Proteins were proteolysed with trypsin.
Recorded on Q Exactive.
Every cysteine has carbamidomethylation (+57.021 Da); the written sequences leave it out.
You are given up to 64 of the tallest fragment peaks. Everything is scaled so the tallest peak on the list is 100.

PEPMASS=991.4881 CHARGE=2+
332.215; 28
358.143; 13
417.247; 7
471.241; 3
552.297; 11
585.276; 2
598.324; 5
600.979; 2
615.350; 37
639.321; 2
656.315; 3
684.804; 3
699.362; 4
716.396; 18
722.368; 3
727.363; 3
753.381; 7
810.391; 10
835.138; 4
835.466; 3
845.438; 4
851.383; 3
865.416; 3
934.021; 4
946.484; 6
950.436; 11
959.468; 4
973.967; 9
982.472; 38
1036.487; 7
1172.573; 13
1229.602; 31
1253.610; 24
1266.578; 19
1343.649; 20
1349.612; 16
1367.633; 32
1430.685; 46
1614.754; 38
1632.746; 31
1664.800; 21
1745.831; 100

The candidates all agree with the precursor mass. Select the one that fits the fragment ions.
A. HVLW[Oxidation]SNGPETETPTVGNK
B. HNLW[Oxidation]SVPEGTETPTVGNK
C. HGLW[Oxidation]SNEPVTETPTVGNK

A fits best. For the b and y ions, the match counts are 19 for A, 11 for B and 9 for C.

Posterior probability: 0.90
Ion assignments: 1745.83 y16; 1430.69 y14; 1614.75 y15-H2O; 982.47 precursor-H2O 2+; 615.35 y6; 1367.63 b12; 1632.75 y15; 1229.60 y12; 1664.80 b15; 1343.65 y13; 1266.58 b11; 716.40 y7; 1349.61 b12-H2O; 1172.57 y11; 552.30 b4; 810.39 b7; 753.38 b6; 417.25 y4; 1036.49 b9; 946.48 y9; 598.32 y6-NH3; 699.36 y7-NH3; 845.44 y8; 639.32 b5